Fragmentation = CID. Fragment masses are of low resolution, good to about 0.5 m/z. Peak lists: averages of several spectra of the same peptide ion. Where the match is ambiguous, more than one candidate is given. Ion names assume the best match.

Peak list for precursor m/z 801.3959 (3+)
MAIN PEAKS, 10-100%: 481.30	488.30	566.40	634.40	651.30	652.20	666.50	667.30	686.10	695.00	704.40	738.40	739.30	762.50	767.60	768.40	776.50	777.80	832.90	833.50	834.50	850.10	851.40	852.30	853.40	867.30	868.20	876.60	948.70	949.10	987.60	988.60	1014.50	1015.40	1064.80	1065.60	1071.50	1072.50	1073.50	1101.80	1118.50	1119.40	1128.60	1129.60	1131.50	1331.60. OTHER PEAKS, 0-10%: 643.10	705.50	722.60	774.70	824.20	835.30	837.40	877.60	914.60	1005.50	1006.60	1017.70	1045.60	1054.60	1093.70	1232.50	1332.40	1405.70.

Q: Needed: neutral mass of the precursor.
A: It is 2401.166 Da, since (m/z − 1.00728) × 3 gives that value.

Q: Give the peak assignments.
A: 851.40 y7, 776.50 y14^2+ or b14^2+, 738.40 y6, 666.50 b12^2+, 1071.50 y9, 1072.50 y9 M+1, 852.30 y7 M+1, 1064.80 b19^2+, 651.30 y5, 739.30 y6 M+1, 1128.60 b20^2+, 767.60 b14-H2O^2+ or y14-H2O^2+, 1014.50 y8, 832.90 b15^2+, 876.60 b16^2+, 949.10 b17-H2O^2+, 652.20 y5 M+1, 704.40 b6, 1015.40 y8 M+1, 1118.50 b10, 488.30 y4, 695.00 b13^2+, 850.10 y15^2+, 1101.80 y19^2+, 1119.40 b10 M+1, 1331.60 b12, 1005.50 b9, 1232.50 b11, 643.10 y11^2+, 1332.40 b12 M+1, 914.60 y16^2+, 705.50 b6 M+1, 1006.60 b9 M+1

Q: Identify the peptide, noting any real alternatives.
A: SINLM(ox)EM(ox)PGLNVGYLSYNVQK (almost certain, 99%)

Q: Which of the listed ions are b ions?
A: b6, b9, b10, b11, b12, b13, b15, b16, b19 and b20.

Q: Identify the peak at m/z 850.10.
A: Identity of m/z 850.10: y15^2+ - the last 15 residues (MPGLNVGYLSYNVQK), charge 2+.